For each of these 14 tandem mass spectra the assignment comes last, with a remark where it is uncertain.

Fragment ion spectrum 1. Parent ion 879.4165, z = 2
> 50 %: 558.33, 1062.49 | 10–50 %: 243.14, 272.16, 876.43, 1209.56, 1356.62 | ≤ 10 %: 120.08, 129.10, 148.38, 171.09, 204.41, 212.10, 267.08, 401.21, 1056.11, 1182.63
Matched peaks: 558.33 is y5 | 876.43 is y8 +SC(+57.02)A | 1062.49 is y10 +GE | 1209.56 is y11 +F | 1356.62 is y12 +F | 272.16 is b3 +SAI | 401.21 is b4 +E | 129.10 is y1-H2O | 212.10 is int. PN | 243.14 is int. IE | 120.08 is Imm-F
Top candidate: SAIEFFGESC(+57.02)APNSLK with an M+1 precursor
How sure: highly likely
Mods: carbamidomethylation on C10 | Intensity explained: 89% | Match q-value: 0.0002 | Species: Trichoplusia ni | Order taken from the database: S1-I3, G7-E8, S9-A11, P12-K16

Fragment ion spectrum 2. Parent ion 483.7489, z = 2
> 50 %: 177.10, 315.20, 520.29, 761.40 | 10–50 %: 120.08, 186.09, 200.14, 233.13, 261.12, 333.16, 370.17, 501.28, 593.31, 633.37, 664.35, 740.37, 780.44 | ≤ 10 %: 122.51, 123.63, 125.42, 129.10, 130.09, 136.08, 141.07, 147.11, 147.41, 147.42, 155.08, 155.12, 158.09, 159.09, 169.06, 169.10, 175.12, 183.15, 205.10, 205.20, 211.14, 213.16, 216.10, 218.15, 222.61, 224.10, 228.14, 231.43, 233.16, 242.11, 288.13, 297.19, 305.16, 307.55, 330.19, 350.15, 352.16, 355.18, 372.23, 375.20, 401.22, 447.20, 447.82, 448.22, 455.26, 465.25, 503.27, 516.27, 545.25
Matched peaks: 147.11 is y1 +K | 218.15 is y2 +A | 315.20 is y3 +P | 501.28 is y4 +W | 664.35 is y5 +Y | 761.40 is y6 +P | 205.10 is b2 +GF | 129.10 is y1-H2O | 130.09 is y1-NH3 | 200.14 is y2-H2O | 297.19 is y3-H2O | 447.20 is b4-H2O | 177.10 is a2 | 169.10 is int. PA | 233.13 is int. PY-CO | 261.12 is int. PY | 350.15 is int. YW | 120.08 is Imm-F | 136.08 is Imm-Y | 159.09 is Imm-W
Top candidate: GFPYWPAK with an M+1 precursor
How sure: almost certain
Mods: none | Intensity explained: 54% | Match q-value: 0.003 | Species: Trichoplusia ni | Order taken from the database: G1-F2

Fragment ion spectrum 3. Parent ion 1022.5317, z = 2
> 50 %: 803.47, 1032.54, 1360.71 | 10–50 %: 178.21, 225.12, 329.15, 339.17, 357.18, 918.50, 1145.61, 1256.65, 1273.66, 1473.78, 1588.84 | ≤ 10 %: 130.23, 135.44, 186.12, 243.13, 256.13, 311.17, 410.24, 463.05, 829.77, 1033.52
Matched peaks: 803.47 is y7 | 918.50 is y8 +N(+0.98) | 1032.54 is y9 +N | 1145.61 is y10 +I | 1273.66 is y11 +Q | 1360.71 is y12 +S | 1473.78 is y13 +L | 1588.84 is y14 +D | 243.13 is b2 +EL | 357.18 is b3 +N | 1256.65 is y11-NH3 | 225.12 is b2-H2O | 339.17 is b3-H2O | 329.15 is int. NVD
Top candidate: ELNVDLSQINN(+0.98)SVSEIIR
How sure: almost certain
Mods: deamidation on N11 | Intensity explained: 79% | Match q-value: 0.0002 | Species: Trichoplusia ni | Order taken from the database: E1-L2, S12-R18

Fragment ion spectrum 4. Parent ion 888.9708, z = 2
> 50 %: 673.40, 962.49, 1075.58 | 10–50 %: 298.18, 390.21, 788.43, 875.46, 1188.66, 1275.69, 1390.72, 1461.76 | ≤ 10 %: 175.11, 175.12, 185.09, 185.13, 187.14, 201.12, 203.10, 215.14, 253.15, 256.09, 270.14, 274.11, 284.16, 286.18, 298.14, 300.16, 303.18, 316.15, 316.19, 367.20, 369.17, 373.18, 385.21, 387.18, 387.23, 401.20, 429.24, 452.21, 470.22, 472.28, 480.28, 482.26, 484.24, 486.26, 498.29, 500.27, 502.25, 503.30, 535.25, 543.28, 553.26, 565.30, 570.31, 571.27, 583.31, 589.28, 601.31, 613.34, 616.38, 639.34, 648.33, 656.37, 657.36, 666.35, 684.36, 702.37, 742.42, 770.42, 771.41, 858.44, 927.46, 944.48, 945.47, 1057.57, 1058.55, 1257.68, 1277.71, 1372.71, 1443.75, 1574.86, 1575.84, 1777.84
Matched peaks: 175.12 is y1 +R | 303.18 is y2 +Q | 390.21 is y3 +S | 503.30 is y4 +I | 616.38 is y5 +I | 673.40 is y6 +G | 788.43 is y7 +N(+0.98) | 875.46 is y8 +S | 962.49 is y9 +S | 1075.58 is y10 +I | 1188.66 is y11 +L | 1275.69 is y12 +S | 1390.72 is y13 +D | 1461.76 is y14 +A | 203.10 is b2 +TT | 316.19 is b3 +L | 387.23 is b4 +A | 502.25 is b5 +D | 589.28 is b6 +S | 702.37 is b7 +L | 373.18 is y3-NH3 | 486.26 is y4-NH3 | 656.37 is y6-NH3 | 770.42 is y7-H2O | 771.41 is y7-NH3 | 858.44 is y8-NH3 | 944.48 is y9-H2O | 945.47 is y9-NH3 | 1057.57 is y10-H2O | 1058.55 is y10-NH3 | 1257.68 is y12-H2O | 1372.71 is y13-H2O | 1443.75 is y14-H2O | 185.09 is b2-H2O | 298.18 is b3-H2O | 484.24 is b5-H2O | 571.27 is b6-H2O | 684.36 is b7-H2O | 175.11 is a2 | 185.13 is int. LA | 187.14 is int. TL-CO | 201.12 is int. SL | 215.14 is int. TL | 256.09 is int. ADS-H2O | 274.11 is int. ADS | 286.18 is int. TLA | 298.14 is int. DSL-H2O | 300.16 is int. LAD | 316.15 is int. DSL | 429.24 is int. DSLI
Top candidate: TTLADSLISSN(+0.98)GIISQR
How sure: almost certain
Mods: deamidation on N11 | Intensity explained: 88% | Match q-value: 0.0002 | Species: Trichoplusia ni | Order taken from the database: none

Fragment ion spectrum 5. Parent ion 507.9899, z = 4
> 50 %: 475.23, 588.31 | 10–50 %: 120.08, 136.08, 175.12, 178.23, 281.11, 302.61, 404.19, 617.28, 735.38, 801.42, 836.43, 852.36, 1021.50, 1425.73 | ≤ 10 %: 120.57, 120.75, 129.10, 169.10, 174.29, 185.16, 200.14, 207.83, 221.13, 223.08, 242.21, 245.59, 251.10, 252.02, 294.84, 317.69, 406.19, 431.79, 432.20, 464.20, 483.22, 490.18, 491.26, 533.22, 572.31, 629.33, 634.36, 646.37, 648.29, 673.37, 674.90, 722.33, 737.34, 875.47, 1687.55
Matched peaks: 175.12 is y1 +R | 404.19 is y3 +ND | 475.23 is y4 +A | 588.31 is y5 +L | 735.38 is y6 +F | 836.43 is y7 +T | 1021.50 is y9 +GQ | 629.33 is y11^2+ +VH | 1425.73 is y13 +PA | 490.18 is b4 | 245.59 is b4^2+ | 302.61 is b5^2+ +N | 533.22 is b10^2+ | 432.20 is b12^3+ +QT | 169.10 is int. PA | 120.08 is Imm-F
Top candidate: (+43.01)-HGDHNPAVHGQTFLANDR
How sure: more likely than not

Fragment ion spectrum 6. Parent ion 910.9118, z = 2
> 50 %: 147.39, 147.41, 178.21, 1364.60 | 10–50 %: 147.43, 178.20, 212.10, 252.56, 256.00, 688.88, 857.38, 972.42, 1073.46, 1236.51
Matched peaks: 857.38 is y9 | 972.42 is y10 +N(+0.98) | 1073.46 is y11 +T | 1236.51 is y12 +Y | 1364.60 is y14 +GA
Top candidate: LSNAAGAYTN(+0.98)GHGGDTTGR
How sure: highly likely
Mods: deamidation on N10 | Intensity explained: 38% | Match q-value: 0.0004 | Order taken from the database: L1-A5, G6-A7, G11-R19

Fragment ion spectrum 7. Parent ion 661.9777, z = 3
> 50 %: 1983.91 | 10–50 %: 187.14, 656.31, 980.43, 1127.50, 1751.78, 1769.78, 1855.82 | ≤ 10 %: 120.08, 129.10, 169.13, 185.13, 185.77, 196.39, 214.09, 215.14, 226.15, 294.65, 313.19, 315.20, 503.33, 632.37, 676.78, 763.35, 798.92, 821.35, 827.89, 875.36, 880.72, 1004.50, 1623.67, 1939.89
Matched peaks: 503.33 is y4 | 632.37 is y5 +E | 1004.50 is y8 +QED | 827.89 is y14^2+ | 1769.78 is y15 +D | 215.14 is b2 +TI | 980.43 is b9 | 129.10 is y1-H2O | 1751.78 is y15-H2O | 187.14 is a2 | 656.31 is prec-NH3^3+ | 1983.91 is prec | 185.13 is int. LA
Top candidate: TIDEILAADQEDESLRK plus a calcium ion in place of two protons (+37.947 Da), site not determined
How sure: about even

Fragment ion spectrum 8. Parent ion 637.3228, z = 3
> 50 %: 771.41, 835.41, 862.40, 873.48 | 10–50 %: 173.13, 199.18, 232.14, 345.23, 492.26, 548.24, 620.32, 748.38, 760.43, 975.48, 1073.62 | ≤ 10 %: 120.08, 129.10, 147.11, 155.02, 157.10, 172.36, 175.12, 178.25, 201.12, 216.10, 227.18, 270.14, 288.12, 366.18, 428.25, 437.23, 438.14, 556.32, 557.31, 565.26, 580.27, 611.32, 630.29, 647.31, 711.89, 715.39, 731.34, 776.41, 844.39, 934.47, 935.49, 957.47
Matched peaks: 175.12 is y1 +R | 232.14 is y2 +G | 345.23 is y3 +L | 492.26 is y4 +M(+15.99) | 620.32 is y5 +Q | 748.38 is y6 +Q | 835.41 is y7 +S | 548.24 is b5 | 647.31 is b6 +V | 862.40 is b9 +TGG | 975.48 is b10 +L | 556.32 is y5-CH4SO | 366.18 is y6-NH3^2+ | 771.41 is y7-CH4SO | 844.39 is b9-H2O | 957.47 is b10-H2O | 157.10 is a2 | 173.13 is int. VT-CO | 201.12 is int. VT | 216.10 is int. SQ | 428.25 is int. LVSQ | 120.08 is Imm-F
Top candidate: SPFTDVTGGLVSQQM(+15.99)LGR with an M+1 precursor
How sure: almost certain
Mods: oxidation on M15 | Intensity explained: 66% | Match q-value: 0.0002 | Order taken from the database: S1-D5, T7-G9

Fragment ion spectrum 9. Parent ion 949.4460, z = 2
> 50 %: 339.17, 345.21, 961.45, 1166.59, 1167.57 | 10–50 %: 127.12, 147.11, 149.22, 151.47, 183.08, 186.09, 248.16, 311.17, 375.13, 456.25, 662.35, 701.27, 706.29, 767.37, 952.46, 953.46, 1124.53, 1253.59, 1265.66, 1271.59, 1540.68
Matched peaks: 147.11 is y1 +K | 248.16 is y2 +T | 345.21 is y3 +P | 767.37 is y6 +YMQ | 952.46 is y8 +GQ | 1166.59 is y10 +TL | 1265.66 is y11 +V | 456.25 is y4-NH3 | 183.08 is b2-H2O | 339.17 is b4-H2O | 186.09 is int. GQ | 375.13 is int. VDC(+57.02)
Top candidate: EAGVDC(+57.02)VTLGQYMQPTK with an M+1 precursor
How sure: highly likely
Mods: carbamidomethylation on C6 | Intensity explained: 53% | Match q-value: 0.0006 | Species: Trichoplusia ni | Order taken from the database: E1-C6, T8-L9, G10-Q11, Y12-Q14

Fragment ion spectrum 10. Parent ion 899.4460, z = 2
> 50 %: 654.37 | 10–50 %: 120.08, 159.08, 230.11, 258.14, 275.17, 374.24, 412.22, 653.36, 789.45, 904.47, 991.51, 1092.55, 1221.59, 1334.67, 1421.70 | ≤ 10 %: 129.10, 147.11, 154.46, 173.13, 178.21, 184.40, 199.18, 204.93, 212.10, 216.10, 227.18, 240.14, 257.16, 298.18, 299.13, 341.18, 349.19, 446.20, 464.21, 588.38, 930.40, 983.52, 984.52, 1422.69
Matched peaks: 147.11 is y1 +K | 275.17 is y2 +Q | 374.24 is y3 +V | 588.38 is y5 +TL | 789.45 is y7 +SN | 904.47 is y8 +N(+0.98) | 991.51 is y9 +S | 1092.55 is y10 +T | 1221.59 is y11 +E | 1334.67 is y12 +I | 1421.70 is y13 +S | 159.08 is b2 +TG | 230.11 is b3 +A | 464.21 is b5 +FS | 129.10 is y1-H2O | 257.16 is y2-H2O | 258.14 is y2-NH3 | 212.10 is b3-H2O | 446.20 is b5-H2O | 216.10 is int. NT | 120.08 is Imm-F
Top candidate: TGAFSIETSN(+0.98)SNTLVQK
How sure: highly likely
Mods: deamidation on N10 | Intensity explained: 60% | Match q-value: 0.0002 | Species: Trichoplusia ni | Order taken from the database: T1-G2, S11-N12, T13-L14

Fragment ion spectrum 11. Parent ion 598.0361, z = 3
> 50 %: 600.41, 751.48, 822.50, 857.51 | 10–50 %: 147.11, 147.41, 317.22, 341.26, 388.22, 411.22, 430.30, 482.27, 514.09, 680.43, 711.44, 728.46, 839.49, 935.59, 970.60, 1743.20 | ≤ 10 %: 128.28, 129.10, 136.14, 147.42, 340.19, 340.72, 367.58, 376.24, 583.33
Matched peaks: 147.11 is y1 +K | 317.22 is y3 +AV | 430.30 is y4 +L | 600.41 is y6 +GL | 728.46 is y7 +Q | 857.51 is y8 +E | 970.60 is y9 +L | 341.26 is b3 +KVI | 680.43 is b6 +PLE | 340.72 is b6^2+ | 751.48 is b7 +A | 376.24 is b7^2+ | 822.50 is b8 +A | 935.59 is b9 +L | 129.10 is y1-H2O | 711.44 is y7-NH3 | 839.49 is y8-H2O | 340.19 is int. PLE | 411.22 is int. PLEA | 482.27 is int. PLEAA
Top candidate: KVIPLEAALEQGLLAVK
How sure: almost certain
Mods: none | Intensity explained: 82% | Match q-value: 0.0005 | Species: Trichoplusia ni | Order taken from the database: K1-I3, P4-E6, G12-L13, A15-V16

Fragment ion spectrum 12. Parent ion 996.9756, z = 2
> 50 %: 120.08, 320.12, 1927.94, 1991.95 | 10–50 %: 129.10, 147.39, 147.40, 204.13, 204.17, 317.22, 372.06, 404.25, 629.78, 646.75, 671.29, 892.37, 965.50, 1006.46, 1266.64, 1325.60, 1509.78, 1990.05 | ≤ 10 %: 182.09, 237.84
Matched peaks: 204.13 is y2 +GK | 317.22 is y3 +L | 404.25 is y4 +S | 320.12 is b3 +DGF | 892.37 is b8 | 129.10 is y1-H2O | 1266.64 is y12-CH4SO | 1991.95 is prec | 120.08 is Imm-F
Top candidate: DGFVDKDDLHDM(+15.99)LASLGK with an M+1 precursor
How sure: highly likely
Mods: oxidation on M12 | Intensity explained: 53% | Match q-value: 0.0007 | Species: Spodoptera frugiperda | Order taken from the database: D1-F3, V4-D8, L9-A14, G17-K18

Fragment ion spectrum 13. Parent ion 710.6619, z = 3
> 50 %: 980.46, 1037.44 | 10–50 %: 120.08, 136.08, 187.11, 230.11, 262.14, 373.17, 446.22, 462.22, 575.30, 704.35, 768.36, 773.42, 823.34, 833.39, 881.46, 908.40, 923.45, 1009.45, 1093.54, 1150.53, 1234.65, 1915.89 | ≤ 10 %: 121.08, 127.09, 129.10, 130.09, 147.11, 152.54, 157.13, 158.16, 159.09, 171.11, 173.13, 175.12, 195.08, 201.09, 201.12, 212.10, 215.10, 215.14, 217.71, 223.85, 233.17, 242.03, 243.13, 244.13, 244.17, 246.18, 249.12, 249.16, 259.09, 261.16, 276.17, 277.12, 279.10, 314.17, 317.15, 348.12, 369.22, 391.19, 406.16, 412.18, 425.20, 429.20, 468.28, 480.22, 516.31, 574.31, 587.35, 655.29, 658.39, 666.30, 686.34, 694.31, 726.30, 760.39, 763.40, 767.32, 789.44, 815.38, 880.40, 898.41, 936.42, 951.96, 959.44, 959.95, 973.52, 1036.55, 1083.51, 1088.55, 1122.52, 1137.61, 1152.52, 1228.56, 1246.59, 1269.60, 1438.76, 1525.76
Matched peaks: no ion series assigned
Top candidate: unassigned

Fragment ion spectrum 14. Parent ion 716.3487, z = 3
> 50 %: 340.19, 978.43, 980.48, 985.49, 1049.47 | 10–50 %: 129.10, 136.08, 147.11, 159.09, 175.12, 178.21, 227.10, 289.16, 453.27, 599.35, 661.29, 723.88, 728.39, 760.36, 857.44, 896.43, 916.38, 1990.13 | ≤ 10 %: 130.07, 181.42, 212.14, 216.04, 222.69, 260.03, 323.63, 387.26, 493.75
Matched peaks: 175.12 is y1 +R | 289.16 is y2 +N | 661.29 is y5 +QEN(+0.98) | 760.36 is y6 +V | 978.43 is y8 +SM | 1049.47 is y9 +A | 599.35 is b5 | 728.39 is b6 +E | 857.44 is b7 +E | 985.49 is b8 +Q
Top candidate: RVTELEEQLASMVQEN(+0.98)NR
How sure: more likely than not
Competing matches: RVTELEEQLASMVQENN(+0.98)R (less likely); RVTELEEQLASMVQ(+0.98)ENNR (less likely)
The site of the modification is ambiguous.
Species: Trichoplusia ni

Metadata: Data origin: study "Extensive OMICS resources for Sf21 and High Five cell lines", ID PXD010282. The study's record names Spodoptera frugiperda and Trichoplusia ni. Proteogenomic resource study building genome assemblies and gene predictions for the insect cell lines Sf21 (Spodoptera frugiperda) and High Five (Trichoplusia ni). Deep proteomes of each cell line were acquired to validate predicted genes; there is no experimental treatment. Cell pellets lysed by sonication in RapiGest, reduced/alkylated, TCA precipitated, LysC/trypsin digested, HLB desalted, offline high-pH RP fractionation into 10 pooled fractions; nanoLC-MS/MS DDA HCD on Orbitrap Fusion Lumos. Enzyme used for proteolysis: trypsin. The software merged each recognised isotope cluster into one peak at charge 1.